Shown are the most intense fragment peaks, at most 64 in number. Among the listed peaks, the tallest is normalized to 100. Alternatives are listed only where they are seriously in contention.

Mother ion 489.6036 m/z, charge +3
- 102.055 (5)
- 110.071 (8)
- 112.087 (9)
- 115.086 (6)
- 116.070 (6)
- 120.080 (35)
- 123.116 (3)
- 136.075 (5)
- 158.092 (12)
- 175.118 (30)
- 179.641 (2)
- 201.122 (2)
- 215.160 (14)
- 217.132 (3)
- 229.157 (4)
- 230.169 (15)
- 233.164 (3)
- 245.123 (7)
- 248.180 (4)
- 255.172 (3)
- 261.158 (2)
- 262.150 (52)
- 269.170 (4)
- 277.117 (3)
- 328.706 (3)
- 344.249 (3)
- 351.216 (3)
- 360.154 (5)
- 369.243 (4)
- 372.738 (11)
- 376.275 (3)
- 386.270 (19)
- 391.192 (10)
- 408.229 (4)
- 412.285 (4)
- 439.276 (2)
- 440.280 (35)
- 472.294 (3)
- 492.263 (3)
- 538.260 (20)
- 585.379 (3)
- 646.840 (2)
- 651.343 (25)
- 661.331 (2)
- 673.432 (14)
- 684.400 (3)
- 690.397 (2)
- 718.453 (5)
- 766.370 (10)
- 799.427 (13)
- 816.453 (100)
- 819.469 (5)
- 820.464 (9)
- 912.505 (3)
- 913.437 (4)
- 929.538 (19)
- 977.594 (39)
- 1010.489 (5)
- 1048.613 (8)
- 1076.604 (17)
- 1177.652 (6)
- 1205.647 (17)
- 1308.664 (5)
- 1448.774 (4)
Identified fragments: y1 = 175.118, y2 = 262.150, y3 = 391.192, y4 = 538.260, y5 = 651.343, y6 = 766.370, y7 = 913.437, y8 = 1010.489, b1 = 386.270, b2++ = 229.157, b4++ = 351.216, b5 = 816.453, b6 = 929.538, b7 = 1076.604, b8 = 1205.647, b9++ = 646.840, y1-NH3 = 158.092, y2-NH3 = 245.123, b2-NH3 = 440.280, b3-NH3++ = 269.170, b4-NH3 = 684.400, b5-NH3 = 799.427, b6-NH3 = 912.505, a7 = 1048.613, a8 = 1177.652, internal LF-CO = 233.164, internal LF = 261.158, internal FE = 277.117, internal PFD = 360.154, immonium E = 102.055, immonium R-NH3 = 112.087, immonium F = 120.080, cleaved tag = 230.169
Interpretation: [TMT6plex]-RAPFDLFESR
Confidence: near certain, 99%
Next best: none
Molecular formula: C64[13C]4H104N17[15N]O18
Theoretical neutral mass: 1465.7881 Da
Error: +0.6 ppm
Backbone bonds with an ion: 9 of 9
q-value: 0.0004
Precursor neutral mass: 1465.789 Da

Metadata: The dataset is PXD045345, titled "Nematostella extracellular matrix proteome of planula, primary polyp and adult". The analysed material came from Nematostella vectensis. Conditions of this sample: material: decellularized mesoglea (extracellular matrix). Proteins were proteolysed with trypsin. Note that the instrument was Q Exactive.